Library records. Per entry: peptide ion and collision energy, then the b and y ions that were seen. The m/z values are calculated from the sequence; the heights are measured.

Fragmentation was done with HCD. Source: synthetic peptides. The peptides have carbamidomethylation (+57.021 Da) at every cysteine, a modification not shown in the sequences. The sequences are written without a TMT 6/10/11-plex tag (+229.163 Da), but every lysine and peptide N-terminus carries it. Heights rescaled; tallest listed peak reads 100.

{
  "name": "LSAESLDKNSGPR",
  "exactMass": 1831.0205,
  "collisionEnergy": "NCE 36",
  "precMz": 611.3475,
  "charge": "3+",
  "msms": [[175.119, 10.0, "y1"], [272.172, 5.0, "y2"], [329.193, 7.0, "y3"], [343.254, 22.0, "b1"], [416.225, 6.0, "y4"], [430.286, 10.0, "b2"], [444.267, 100.0, "y6 2+"], [501.323, 10.0, "b3"], [501.780, 5.0, "y7 2+"], [530.268, 5.0, "y5"], [558.322, 3.0, "y8 2+"], [601.838, 19.0, "y9 2+"], [630.366, 17.0, "b4"], [651.887, 10.0, "b8 2+"], [666.359, 4.0, "y10 2+"], [701.878, 7.0, "y11 2+"], [708.909, 11.0, "b9 2+"], [717.398, 11.0, "b5"], [745.394, 32.0, "y12 2+"], [752.425, 10.0, "b10 2+"], [780.935, 17.0, "b11 2+"], [829.462, 16.0, "b12 2+"], [887.526, 3.0, "y6"], [945.509, 25.0, "b7"], [1002.553, 2.0, "y7"], [1202.669, 2.0, "y9"], [1331.712, 2.0, "y10"]]
}

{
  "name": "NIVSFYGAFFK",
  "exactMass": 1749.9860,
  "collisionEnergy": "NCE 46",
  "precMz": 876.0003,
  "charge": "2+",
  "msms": [[344.213, 100.0, "b1"], [376.276, 18.0, "y1"], [457.297, 43.0, "b2"], [523.344, 12.0, "y2"], [556.366, 23.0, "b3"], [643.398, 19.0, "b4"], [670.413, 6.0, "y3"], [741.450, 2.0, "y4"], [790.466, 5.0, "b5"], [798.471, 5.0, "y5"], [953.529, 2.0, "b6"], [961.534, 2.0, "y6"], [1010.551, 4.0, "b7"], [1081.588, 1.0, "b8"]]
}

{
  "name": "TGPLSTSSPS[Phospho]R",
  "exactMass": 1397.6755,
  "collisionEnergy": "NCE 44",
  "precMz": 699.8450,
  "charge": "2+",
  "msms": [[175.119, 100.0, "y1"], [331.218, 78.0, "b1"], [388.239, 97.0, "b2"], [485.292, 9.0, "b3"], [598.376, 55.0, "b4"], [685.408, 43.0, "b5"], [786.456, 18.0, "b6"], [873.488, 18.0, "b7"], [960.520, 11.0, "b8"]]
}

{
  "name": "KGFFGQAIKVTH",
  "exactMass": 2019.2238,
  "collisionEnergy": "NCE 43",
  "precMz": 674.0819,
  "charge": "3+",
  "msms": [[156.077, 100.0, "y1"], [257.124, 20.0, "y2"], [294.218, 6.0, "b1 2+"], [322.728, 11.0, "b2 2+"], [356.193, 2.0, "y3"], [396.263, 14.0, "b3 2+"], [469.797, 10.0, "b4 2+"], [498.308, 14.0, "b5 2+"], [562.337, 41.0, "b6 2+"], [587.428, 15.0, "b1"], [597.855, 25.0, "b7 2+"], [644.450, 5.0, "b2"], [654.397, 7.0, "b8 2+"], [713.451, 8.0, "y4"], [791.518, 7.0, "b3"], [826.535, 4.0, "y5"], [833.026, 4.0, "b9 2+"], [897.572, 3.0, "y6"], [938.586, 5.0, "b4"], [995.608, 5.0, "b5"], [1082.652, 2.0, "y8"], [1123.666, 10.0, "b6"], [1194.703, 7.0, "b7"], [1307.788, 3.0, "b8"]]
}

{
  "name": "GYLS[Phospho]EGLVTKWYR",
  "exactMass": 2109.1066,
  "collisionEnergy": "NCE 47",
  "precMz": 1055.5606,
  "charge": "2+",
  "msms": [[175.119, 36.0, "y1"], [287.192, 100.0, "b1"], [338.182, 10.0, "y2"], [450.255, 73.0, "b2"], [524.262, 12.0, "y3"], [563.339, 16.0, "b3"], [881.519, 4.0, "y4"], [982.567, 5.0, "y5"], [1081.636, 4.0, "y6"], [1251.741, 5.0, "y8"]]
}

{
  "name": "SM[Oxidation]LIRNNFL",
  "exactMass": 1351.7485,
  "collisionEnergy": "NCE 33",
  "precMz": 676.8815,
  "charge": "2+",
  "msms": [[279.170, 66.7, "y2"], [317.202, 100.0, "b1"], [423.757, 33.3, "b5 2+"], [464.238, 33.3, "b2"], [537.800, 100.0, "b7 2+"], [577.322, 66.7, "b3"], [611.334, 100.0, "b8 2+"], [663.357, 66.7, "y5"], [690.406, 100.0, "b4"], [889.525, 33.3, "y7"]]
}

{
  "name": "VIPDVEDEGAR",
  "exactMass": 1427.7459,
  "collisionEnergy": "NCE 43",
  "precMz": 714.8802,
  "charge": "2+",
  "msms": [[175.119, 35.0, "y1"], [246.156, 3.0, "y2"], [303.178, 33.0, "y3"], [329.239, 100.0, "b1"], [432.220, 63.0, "y4"], [442.323, 36.0, "b2"], [547.247, 12.0, "y5"], [654.402, 25.0, "b4"], [676.290, 4.0, "y6"], [753.471, 5.0, "b5"], [775.358, 32.0, "y7"], [882.513, 2.0, "b6"], [890.385, 5.0, "y8"], [987.438, 18.0, "y9"], [997.540, 4.0, "b7"], [1100.522, 7.0, "y10"]]
}

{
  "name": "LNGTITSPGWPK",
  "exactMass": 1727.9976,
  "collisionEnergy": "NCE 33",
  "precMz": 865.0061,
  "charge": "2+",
  "msms": [[343.254, 15.0, "b1"], [376.276, 5.0, "y1"], [457.297, 10.0, "b2"], [473.328, 100.0, "y2"], [514.319, 5.0, "b3"], [615.366, 15.0, "b4"], [659.408, 5.0, "y3"], [716.429, 3.0, "y4"], [728.450, 14.0, "b5"], [813.482, 32.0, "y5"], [829.498, 14.0, "b6"], [900.514, 8.0, "y6"], [916.530, 20.0, "b7"], [1001.562, 9.0, "y7"], [1070.604, 8.0, "b9"], [1114.646, 3.0, "y8"], [1215.693, 1.0, "y9"], [1256.684, 14.0, "b10"], [1272.715, 2.0, "y10"], [1386.758, 3.0, "y11"]]
}

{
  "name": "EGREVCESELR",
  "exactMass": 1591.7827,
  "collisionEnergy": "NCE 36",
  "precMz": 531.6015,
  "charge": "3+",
  "msms": [[175.119, 53.0, "y1"], [286.671, 14.0, "b3 2+"], [288.203, 100.0, "y2"], [351.193, 8.0, "b4 2+"], [359.213, 7.0, "b1"], [397.179, 3.0, "y6 2+"], [400.727, 3.0, "b5 2+"], [416.234, 2.0, "b2"], [417.246, 3.0, "y3"], [480.742, 6.0, "b6 2+"], [504.278, 20.0, "y4"], [545.263, 15.0, "b7 2+"], [588.779, 17.0, "b8 2+"], [589.285, 9.0, "y9 2+"], [617.796, 12.0, "y10 2+"], [633.320, 11.0, "y5"], [653.301, 70.0, "b9 2+"], [709.843, 11.0, "b10 2+"], [793.351, 15.0, "y6"], [892.419, 5.0, "y7"], [1021.462, 3.0, "y8"], [1305.594, 2.0, "b9"]]
}

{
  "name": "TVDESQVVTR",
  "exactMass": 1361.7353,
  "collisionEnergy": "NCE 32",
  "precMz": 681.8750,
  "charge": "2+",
  "msms": [[175.119, 49.0, "y1"], [276.167, 8.0, "y2"], [331.218, 24.0, "b1"], [375.235, 8.0, "y3"], [430.286, 14.0, "b2"], [474.303, 4.0, "y4"], [545.313, 77.0, "b3"], [602.362, 6.0, "y5"], [674.356, 39.0, "b4"], [689.394, 41.0, "y6"], [761.388, 13.0, "b5"], [818.437, 100.0, "y7"], [889.446, 74.0, "b6"], [933.464, 39.0, "y8"], [988.515, 58.0, "b7"], [1032.532, 49.0, "y9"], [1087.583, 34.0, "b8"], [1188.631, 29.0, "b9"]]
}